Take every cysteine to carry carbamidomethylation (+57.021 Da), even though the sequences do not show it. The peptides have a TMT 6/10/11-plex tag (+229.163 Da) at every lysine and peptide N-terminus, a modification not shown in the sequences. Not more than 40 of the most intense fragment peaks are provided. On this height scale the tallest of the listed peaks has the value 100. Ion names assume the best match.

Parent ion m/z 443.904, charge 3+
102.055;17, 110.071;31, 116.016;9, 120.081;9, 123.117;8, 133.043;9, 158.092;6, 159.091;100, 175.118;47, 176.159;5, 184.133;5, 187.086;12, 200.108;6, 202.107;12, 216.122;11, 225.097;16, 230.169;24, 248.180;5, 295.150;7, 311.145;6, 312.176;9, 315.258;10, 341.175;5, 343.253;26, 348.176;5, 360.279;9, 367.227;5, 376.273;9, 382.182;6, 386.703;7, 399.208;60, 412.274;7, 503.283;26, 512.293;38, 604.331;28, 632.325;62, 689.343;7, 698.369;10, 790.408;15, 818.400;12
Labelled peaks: 102.055 = imm. E | 110.071 = imm. H | 133.043 = imm. C(cam) | 158.092 = y1-NH3 | 159.091 = imm. W | 175.118 = y1 | 200.108 = y3++ | 225.097 = int(SH) | 230.169 = tag ion | 295.150 = y2-NH3 | 312.176 = y2 | 315.258 = a1 | 341.175 = y5-NH3++ | 343.253 = b1 | 382.182 = y3-NH3 | 399.208 = y3 | 503.283 = b2 | 512.293 = y4 | 604.331 = a3 | 632.325 = b3 | 698.369 = y5 | 790.408 = a4 | 818.400 = b4
Proposed peptides:
- ICEWLSHR (prob. 99%)
Modified residues: only the fixed ones; Elemental formula: C56[13C]4H93N16[15N]O15S; Precursor neutral mass: 1328.690 Da; Stretches of unproven order: none

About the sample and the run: Organism: Nematostella vectensis. Conditions of this sample: material: decellularized mesoglea (extracellular matrix). Cleaved with trypsin. Instrument of acquisition: Q Exactive.